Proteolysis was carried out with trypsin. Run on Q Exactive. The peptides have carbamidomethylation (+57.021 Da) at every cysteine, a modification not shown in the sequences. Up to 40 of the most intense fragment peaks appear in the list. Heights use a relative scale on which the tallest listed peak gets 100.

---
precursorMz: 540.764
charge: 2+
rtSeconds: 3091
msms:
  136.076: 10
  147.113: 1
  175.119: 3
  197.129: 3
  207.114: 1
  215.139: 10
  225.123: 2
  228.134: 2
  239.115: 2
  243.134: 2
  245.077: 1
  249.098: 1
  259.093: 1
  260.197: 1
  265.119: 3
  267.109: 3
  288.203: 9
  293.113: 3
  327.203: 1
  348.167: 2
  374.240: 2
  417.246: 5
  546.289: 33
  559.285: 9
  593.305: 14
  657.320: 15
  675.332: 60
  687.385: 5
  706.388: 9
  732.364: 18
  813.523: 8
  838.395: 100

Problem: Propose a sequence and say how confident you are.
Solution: ELYEEELR
Probability correct: 99%

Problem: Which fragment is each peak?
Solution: Y immonium (136.076), y1 (175.119), a2 (215.139), b2-H2O (225.123), b2 (243.134), int(EE) (259.093), int(YE-CO) (265.119), y2 (288.203), int(YE) (293.113), y3 (417.246), y4 (546.289), y5-H2O (657.320), y5 (675.332), y6 (838.395)

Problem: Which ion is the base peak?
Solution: Assignment for m/z 838.395: y6, i.e. the last 6 residues (YEEELR), charge 1+.

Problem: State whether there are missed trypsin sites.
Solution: Missed sites: 0.